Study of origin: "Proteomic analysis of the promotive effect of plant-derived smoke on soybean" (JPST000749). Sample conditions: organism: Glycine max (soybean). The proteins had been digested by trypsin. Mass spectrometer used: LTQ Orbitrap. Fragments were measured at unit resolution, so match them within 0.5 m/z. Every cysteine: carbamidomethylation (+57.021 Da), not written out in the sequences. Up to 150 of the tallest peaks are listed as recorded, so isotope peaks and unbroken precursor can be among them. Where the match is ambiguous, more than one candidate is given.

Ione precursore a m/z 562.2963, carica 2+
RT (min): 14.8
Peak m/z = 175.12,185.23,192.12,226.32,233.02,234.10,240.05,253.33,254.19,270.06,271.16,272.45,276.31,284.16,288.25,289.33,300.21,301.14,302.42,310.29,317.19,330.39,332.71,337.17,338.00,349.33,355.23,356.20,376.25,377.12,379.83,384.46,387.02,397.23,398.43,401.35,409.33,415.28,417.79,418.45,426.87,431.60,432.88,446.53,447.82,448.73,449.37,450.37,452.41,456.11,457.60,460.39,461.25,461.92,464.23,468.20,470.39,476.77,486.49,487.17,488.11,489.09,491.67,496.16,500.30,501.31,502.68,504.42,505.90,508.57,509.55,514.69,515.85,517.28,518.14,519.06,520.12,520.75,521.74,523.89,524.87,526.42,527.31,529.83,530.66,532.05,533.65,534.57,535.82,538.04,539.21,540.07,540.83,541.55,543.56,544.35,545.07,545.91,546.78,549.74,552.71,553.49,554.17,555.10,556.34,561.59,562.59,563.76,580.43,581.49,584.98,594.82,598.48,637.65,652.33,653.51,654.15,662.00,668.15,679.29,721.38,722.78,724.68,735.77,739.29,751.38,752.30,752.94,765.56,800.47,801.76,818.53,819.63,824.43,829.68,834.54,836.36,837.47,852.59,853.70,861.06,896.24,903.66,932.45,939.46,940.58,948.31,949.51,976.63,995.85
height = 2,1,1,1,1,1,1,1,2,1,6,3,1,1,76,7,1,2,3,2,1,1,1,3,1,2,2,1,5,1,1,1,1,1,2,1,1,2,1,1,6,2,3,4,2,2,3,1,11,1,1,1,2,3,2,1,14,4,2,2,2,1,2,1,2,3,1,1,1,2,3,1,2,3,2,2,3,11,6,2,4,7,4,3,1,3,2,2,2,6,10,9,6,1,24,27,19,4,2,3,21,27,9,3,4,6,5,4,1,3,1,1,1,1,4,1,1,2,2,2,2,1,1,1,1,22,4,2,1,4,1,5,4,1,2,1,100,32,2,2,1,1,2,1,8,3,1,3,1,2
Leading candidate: ALSTPNHDIR (prob. 0.99)
Explained intensity: 43%
Residues whose order the peaks leave open: A1-L2, S3-T4, P5-D8
Annotated peaks: y1+ 175.12, b3-H2O+ 254.19, y2-NH3+ 271.16, y2+ 288.25, y8++ or b5+ 470.39, precursor-H2O++ 553.49, precursor-NH3++ 554.17, a6+ 556.34, y6+ 751.38, y6+ isotope 752.30, b8+ 836.36, b8+ isotope 837.47, y8+ 939.46, y8+ isotope 940.58, b9+ 949.51